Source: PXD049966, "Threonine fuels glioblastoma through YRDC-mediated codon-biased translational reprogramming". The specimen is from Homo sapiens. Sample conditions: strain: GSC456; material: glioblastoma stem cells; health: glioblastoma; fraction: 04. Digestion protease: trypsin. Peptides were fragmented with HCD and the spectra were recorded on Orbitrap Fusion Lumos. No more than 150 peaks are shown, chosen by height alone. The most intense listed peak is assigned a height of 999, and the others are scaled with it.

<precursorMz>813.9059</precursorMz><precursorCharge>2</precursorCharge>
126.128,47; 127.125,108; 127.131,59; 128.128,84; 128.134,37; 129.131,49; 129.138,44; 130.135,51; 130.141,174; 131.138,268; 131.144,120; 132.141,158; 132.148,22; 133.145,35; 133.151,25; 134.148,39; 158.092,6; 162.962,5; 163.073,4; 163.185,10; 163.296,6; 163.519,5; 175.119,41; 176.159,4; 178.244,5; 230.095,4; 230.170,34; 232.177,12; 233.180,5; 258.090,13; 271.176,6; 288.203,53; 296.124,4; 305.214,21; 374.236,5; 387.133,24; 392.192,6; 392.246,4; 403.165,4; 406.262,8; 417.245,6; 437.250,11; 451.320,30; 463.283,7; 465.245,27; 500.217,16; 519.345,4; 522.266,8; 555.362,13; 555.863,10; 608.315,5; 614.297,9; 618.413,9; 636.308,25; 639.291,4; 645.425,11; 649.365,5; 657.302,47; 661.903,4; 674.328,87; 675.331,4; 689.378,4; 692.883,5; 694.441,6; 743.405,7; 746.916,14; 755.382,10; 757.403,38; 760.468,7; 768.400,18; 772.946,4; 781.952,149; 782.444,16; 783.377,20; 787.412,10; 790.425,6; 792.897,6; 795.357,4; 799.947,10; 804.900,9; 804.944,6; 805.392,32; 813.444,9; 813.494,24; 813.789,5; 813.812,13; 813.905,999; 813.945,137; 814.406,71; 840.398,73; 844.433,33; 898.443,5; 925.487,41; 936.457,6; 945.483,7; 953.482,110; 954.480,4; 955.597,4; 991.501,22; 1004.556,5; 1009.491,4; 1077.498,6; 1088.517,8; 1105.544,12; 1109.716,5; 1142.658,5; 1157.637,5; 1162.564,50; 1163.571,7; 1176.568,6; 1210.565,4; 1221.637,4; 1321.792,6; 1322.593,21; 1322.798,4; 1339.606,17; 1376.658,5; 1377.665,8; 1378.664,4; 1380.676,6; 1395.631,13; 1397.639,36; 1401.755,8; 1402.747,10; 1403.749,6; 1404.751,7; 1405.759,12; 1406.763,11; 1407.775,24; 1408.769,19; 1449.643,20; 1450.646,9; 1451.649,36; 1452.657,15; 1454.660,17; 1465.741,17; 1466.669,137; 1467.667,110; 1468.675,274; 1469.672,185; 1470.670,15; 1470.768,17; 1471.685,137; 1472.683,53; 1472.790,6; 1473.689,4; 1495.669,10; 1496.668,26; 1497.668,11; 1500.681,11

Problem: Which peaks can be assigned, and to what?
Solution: 175.119 y1 +R, 288.203 y2 +L, 417.245 y3 +E, 674.328 y5 +PC[Carbamidomethyl], 787.412 y6 +I, 844.433 y7 +G, 991.501 y8 +F, 1105.544 y9 +N, 1162.564 y10 +G, 465.245 b1 +[TMTpro]-C[Carbamidomethyl], 522.266 b2 +G, 636.308 b3 +N, 783.377 b4 +F, 840.398 b5 +G, 953.482 b6 +I, 1210.565 b8 +PC[Carbamidomethyl], 1339.606 b9 +E, 158.092 y1-NH3, 271.176 y2-NH3, 657.302 y5-NH3, 1088.517 y9-NH3, 936.457 b6-NH3, 1322.593 b9-NH3, 437.250 a1, 608.315 a3, 755.382 a4, 925.487 a6, 804.900 prec-H2O++, 805.392 prec-NH3++, 813.905 prec++, 387.133 int PC[Carbamidomethyl]E, 403.165 int C[Carbamidomethyl]EL, 500.217 int IPC[Carbamidomethyl]E, 305.214 whole tag, 126.128 reporter ion, 127.125 reporter ion, 127.131 reporter ion, 128.128 reporter ion, 128.134 reporter ion, 129.131 reporter ion, 129.138 reporter ion, 130.135 reporter ion, 130.141 reporter ion, 131.138 reporter ion, 131.144 reporter ion, 132.141 reporter ion, 132.148 reporter ion, 133.145 reporter ion, 133.151 reporter ion, 134.148 reporter ion, 675.331 y5 isotope, 814.406 prec++ isotope, 954.480 b6 isotope, 1163.571 y10 isotope

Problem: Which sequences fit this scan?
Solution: [TMTpro]-C[Carbamidomethyl]GNFGIPC[Carbamidomethyl]ELR [almost certain]

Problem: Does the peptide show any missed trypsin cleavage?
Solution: Missed sites: 0.

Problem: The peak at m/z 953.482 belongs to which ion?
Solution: The peak at m/z 953.482 belongs to b6, i.e. the first 6 residues (CGNFGI), charge 1+.

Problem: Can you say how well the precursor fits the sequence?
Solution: m/z calculated: 813.9062. Resulting error: -0.4 ppm.

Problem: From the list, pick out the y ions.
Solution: y1, y2, y3, y5, y6, y7, y8, y9 and y10.